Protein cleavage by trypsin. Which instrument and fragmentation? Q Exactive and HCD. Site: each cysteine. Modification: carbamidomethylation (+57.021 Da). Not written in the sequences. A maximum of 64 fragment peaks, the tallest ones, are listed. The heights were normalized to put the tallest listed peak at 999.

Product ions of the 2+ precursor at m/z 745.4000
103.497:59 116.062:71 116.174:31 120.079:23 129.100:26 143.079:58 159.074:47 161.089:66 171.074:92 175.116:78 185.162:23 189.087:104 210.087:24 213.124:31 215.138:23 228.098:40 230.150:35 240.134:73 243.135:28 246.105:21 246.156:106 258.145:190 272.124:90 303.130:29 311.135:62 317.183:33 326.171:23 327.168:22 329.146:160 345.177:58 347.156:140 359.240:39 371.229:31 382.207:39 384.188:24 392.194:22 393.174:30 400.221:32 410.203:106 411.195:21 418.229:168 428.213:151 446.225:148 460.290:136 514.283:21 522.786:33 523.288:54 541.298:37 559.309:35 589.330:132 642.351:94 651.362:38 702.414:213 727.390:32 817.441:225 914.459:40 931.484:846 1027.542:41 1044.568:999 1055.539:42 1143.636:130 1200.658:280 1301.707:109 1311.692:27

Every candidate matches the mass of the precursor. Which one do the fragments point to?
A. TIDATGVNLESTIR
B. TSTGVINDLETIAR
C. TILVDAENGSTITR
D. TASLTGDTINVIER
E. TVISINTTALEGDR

B. b and y ions with a match: 2 for A, 18 for B, 2 for C, 1 for D and 3 for E.

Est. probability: 99%
What each peak is: 1044.57 [y9], 931.48 [y8], 1200.66 [y11], 817.44 [y7], 702.41 [y6], 258.15 [int. TGV], 418.23 [a5], 329.15 [b4-H2O], 428.21 [b5-H2O], 446.23 [b5], 347.16 [b4], 460.29 [y4], 589.33 [y5], 1143.64 [y10], 1301.71 [y12], 246.16 [y2], 189.09 [b2], 642.35 [y12-H2O++], 171.07 [b2-H2O], 272.12 [b3-H2O], 175.12 [y1], 240.13 [int. TGV-H2O], 161.09 [a2], 345.18 [int. STGV], 1027.54 [y9-NH3], 914.46 [y8-NH3], 359.24 [y3], 651.36 [y12++], 541.30 [b6-H2O], 559.31 [b6], 522.79 [y9++], 400.22 [y7-H2O++], 371.23 [int. TGVI], 243.14 [int. LE], 215.14 [int. TI]